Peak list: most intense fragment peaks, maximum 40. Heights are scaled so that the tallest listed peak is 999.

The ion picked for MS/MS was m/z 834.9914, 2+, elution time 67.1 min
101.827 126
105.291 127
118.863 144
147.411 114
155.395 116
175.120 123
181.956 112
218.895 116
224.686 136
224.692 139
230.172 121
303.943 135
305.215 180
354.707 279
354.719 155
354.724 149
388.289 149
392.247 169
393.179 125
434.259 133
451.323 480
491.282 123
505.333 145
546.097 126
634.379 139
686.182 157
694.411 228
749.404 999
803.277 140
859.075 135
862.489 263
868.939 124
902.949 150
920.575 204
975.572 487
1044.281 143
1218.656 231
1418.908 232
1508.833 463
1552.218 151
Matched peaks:
| m/z | ion |
|---|---|
| 451.323 | y1 +K[TMTpro] |
| 694.411 | y3 +NE |
| 920.575 | y5 +LL |
| 392.247 | b1 +[TMTpro]-S |
| 505.333 | b2 +L |
| 634.379 | b3 +E |
| 749.404 | b4 +D |
| 862.489 | b5 +L |
| 975.572 | b6 +L |
| 1218.656 | b8 +NE |
| 305.215 | cleaved tag |
Hits:
1. [TMTpro]-SLEDLLNEK[TMTpro] | 99%
Elemental formula: C61[13C]14H127N13[15N]4O24
Matched intensity: 44%
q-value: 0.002
Protein: Microtubule-associated tumor suppressor 1 homolog (Mtus1, Q5HZI1)
Precursor neutral mass: 1667.968 Da
Order not shown by the fragments: N7-E8

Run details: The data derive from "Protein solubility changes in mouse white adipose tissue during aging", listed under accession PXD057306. This one is from Mus musculus. Sample conditions: run type: fraction series; material: white adipose tissue; fraction: basic pH reverse phase fraction 34. The protease here was trypsin. Fragment spectra were generated by HCD and measured on Q Exactive HF.